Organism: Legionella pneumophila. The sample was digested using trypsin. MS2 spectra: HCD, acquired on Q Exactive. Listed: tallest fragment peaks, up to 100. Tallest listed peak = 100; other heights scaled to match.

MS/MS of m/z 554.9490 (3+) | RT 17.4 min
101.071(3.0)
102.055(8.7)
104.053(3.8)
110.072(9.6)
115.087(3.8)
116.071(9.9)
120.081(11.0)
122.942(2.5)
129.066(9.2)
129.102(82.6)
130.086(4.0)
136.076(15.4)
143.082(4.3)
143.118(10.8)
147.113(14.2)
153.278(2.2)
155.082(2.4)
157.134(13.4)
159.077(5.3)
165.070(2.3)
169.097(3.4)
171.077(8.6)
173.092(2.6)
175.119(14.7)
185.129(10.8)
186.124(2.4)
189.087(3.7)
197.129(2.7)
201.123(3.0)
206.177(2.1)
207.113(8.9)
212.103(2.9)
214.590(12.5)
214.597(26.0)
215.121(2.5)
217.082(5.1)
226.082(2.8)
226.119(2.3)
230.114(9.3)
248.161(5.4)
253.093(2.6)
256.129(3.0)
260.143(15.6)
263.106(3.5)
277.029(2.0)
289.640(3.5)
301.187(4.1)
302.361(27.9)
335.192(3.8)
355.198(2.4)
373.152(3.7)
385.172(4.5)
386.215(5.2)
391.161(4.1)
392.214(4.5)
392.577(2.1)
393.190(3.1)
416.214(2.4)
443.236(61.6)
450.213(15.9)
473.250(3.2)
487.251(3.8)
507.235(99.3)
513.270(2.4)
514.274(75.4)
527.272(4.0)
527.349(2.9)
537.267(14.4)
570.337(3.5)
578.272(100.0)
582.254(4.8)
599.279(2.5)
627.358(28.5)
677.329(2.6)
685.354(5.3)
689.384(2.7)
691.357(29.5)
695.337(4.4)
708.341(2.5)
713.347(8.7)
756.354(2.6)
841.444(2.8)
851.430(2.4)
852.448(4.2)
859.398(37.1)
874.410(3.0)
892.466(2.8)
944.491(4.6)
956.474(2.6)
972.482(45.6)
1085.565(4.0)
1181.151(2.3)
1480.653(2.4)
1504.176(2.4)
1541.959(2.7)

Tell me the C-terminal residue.
Arginine (R).

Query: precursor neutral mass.
1661.825 Da, found by subtracting 1.00728 from the m/z and multiplying the difference by 3.

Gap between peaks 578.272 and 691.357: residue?
The observed gap, 113.085, agrees with the residue mass of leucine or isoleucine (L/I), 113.084.

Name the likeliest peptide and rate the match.
1. MKPASEGTGIIAGGAM[Oxidation]R	confident, 99%

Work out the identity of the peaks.
102.06  imm(E)
104.05  imm(M)
175.12  y1
256.13  internal-PAS
260.14  b2
289.64  y6²⁺
385.17  internal-PASE
386.22  y4-CH4SO
393.19  y3
443.24  y5-CH4SO
450.21  y4
507.24  y5
514.27  y6-CH4SO
578.27  y6
627.36  y7-CH4SO
691.36  y7
859.40  b9
944.49  y10-H2O
972.48  b10
1085.57  b11